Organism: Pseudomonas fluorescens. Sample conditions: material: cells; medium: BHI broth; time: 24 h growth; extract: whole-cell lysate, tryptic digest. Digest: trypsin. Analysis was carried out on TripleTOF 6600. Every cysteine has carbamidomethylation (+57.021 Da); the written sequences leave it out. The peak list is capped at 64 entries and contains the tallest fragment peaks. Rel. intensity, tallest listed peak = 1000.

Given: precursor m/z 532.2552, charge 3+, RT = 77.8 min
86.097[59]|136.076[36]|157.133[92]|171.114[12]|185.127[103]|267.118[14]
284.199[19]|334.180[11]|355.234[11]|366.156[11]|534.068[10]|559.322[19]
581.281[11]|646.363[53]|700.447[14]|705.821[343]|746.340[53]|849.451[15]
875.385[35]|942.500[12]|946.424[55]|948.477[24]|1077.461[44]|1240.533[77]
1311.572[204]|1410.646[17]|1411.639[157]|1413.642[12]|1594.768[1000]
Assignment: ALVAYMAEFEKEHG, confident, 99%
Modified residues: none | Formula: C72H107N17O22S | Monoisotopic mass: 1593.7497 Da | Mass error: -3.7 ppm | Bond coverage: 7 of 13 | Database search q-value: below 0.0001 | Observed mass: 1593.744 Da | Order taken from the database: A1-L2, F9-G14
Matched peaks:
* 705.821 = y12(2+)
* 1311.572 = y11
* 185.127 = b2
* 157.133 = a2
* 1240.533 = y10
* 86.097 = L/I immonium
* 946.424 = y8
* 746.340 = y6
* 1077.461 = y9
* 136.076 = Y immonium
* 875.385 = y7
* 284.199 = b3
* 1410.646 = y12
* 171.114 = int(VA)
* 355.234 = b4